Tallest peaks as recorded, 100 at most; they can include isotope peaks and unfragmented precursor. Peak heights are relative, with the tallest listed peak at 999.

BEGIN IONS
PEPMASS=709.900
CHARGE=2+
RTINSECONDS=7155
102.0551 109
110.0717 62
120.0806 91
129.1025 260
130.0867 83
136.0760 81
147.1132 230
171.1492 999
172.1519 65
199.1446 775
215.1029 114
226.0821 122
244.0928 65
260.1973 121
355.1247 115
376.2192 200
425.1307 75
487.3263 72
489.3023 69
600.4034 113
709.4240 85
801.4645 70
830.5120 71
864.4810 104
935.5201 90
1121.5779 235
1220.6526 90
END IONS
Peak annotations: imm. F (120.0806); y1-H2O+ (129.1025); y1-NH3+ (130.0867); y1+ (147.1132); a2+ (171.1492); a2+ M+1 (172.1519); b2+ (199.1446); internal VD (215.1029); y3+ (376.2192); y4+ (489.3023); y7+ (864.4810); y8+ (935.5201); y10+ (1121.5779); y11+ (1220.6526)
Match: VVVDAADFLLTQK (confidence 99%)
Formula: C65H107N15O20
Matched intensity: 75%
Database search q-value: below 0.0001
From protein: Clustered mitochondria protein homolog (clu-1, P34466)
Location: 720-732
Measured neutral mass: 1417.785 Da
Residues the ladder does not order: D4-A5, D7-L9, T11-Q12

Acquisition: The sample derives from Caenorhabditis elegans. Sample conditions: material: whole animals, neuronal proteins labelled by TurboID; genotype: pan-neuronal pkc-1(A160E) gain of function; pan-neuronal TurboID; time: young adult; extract: streptavidin-enriched proteins, total peptides. Enzyme: trypsin. Instrument used: Q Exactive HF. Fragmentation used: HCD.